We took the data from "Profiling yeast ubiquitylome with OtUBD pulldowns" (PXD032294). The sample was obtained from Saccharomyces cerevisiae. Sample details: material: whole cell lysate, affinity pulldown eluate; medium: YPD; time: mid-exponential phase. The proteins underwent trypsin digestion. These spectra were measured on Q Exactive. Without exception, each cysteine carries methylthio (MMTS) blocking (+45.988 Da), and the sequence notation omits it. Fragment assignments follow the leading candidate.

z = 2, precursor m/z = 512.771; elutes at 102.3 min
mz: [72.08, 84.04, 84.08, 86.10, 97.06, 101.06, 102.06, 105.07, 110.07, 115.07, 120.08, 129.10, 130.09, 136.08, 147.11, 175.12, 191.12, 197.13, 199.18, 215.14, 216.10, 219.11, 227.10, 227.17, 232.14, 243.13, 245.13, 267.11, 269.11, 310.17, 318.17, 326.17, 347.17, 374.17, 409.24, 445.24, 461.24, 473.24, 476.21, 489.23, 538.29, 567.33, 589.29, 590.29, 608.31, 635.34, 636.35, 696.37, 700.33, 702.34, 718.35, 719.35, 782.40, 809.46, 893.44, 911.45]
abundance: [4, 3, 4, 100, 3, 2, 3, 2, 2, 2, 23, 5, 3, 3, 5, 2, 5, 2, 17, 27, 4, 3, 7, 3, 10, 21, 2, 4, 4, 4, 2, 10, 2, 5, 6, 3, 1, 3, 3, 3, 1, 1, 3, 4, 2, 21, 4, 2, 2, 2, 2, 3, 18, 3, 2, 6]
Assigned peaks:
ion	m/z
y(1)	147.11
y(2)	310.17
y(3)	409.24
y(4)	538.29
y(5)	635.34
y(5)(2+)	318.17
y(6)	782.40
y(7)	911.45
b(2)	243.13
y(1)-18	129.10
y(1)-17	130.09
y(7)-18	893.44
a(2)	215.14
PE internal	227.10
FP internal	245.13
PEV internal	326.17
EFP internal	374.17
FPEV internal	473.24
PEVY internal	489.23
immonium V	72.08
immonium E-18	84.04
immonium K-17	84.08
immonium L/I	86.10
immonium E	102.06
immonium F	120.08
immonium Y	136.08
Likeliest peptide: IEFPEVYK
Confidence: confident, 99%
Close rivals: n/a
Elemental formula: C50H73N9O14 | Theoretical neutral mass: 1023.5277 Da | Matched intensity: 74% | Bond coverage: 7 of 7 | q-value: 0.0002 | Protein's organism: Saccharomyces cerevisiae